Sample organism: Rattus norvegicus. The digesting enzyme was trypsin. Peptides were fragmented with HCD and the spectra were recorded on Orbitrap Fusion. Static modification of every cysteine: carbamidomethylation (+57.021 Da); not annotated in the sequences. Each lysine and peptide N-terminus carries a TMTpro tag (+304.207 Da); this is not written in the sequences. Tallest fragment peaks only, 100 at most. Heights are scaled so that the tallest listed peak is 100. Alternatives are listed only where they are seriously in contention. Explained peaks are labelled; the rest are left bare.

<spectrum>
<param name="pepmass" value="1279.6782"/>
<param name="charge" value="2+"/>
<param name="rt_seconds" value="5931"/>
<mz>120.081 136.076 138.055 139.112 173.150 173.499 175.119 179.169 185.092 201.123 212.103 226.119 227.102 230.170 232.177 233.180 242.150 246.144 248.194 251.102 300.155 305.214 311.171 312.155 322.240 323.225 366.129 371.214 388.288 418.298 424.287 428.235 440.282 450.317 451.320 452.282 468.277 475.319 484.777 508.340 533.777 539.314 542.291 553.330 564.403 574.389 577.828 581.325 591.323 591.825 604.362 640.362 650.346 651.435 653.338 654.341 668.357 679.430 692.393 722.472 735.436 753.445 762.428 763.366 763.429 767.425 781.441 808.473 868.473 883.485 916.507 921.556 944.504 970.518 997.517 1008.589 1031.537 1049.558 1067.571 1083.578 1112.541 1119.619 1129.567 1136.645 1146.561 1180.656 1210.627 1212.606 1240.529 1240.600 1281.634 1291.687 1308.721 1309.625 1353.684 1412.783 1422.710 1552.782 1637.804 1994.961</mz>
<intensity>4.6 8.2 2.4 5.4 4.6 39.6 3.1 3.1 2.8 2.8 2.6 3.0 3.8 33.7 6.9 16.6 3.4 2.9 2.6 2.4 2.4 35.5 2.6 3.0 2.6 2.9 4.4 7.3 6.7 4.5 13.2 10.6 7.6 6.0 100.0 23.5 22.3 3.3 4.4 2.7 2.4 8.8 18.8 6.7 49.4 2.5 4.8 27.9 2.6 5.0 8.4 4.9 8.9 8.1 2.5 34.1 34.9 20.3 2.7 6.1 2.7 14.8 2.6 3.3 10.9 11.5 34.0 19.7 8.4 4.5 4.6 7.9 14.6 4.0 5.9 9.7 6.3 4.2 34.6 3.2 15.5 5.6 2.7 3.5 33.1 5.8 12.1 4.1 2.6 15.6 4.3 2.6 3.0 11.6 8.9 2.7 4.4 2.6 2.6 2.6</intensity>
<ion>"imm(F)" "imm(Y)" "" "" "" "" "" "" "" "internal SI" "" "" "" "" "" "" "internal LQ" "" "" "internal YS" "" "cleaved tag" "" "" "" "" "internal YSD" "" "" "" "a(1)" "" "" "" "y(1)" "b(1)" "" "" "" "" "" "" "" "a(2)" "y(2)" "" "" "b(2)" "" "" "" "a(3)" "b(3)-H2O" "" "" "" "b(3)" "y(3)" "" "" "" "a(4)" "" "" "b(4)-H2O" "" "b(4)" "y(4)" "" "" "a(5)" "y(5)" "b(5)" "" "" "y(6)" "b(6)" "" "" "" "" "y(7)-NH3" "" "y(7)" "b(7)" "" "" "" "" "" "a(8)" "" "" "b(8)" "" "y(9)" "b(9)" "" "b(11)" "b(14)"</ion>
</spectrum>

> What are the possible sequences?
FESIYSDYLQSIEDIK
Reliability: very strong, 99%

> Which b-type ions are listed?
b1, b2, b3, b4, b5, b6, b7, b8, b9, b11 and b14.

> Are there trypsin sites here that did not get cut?
None were missed.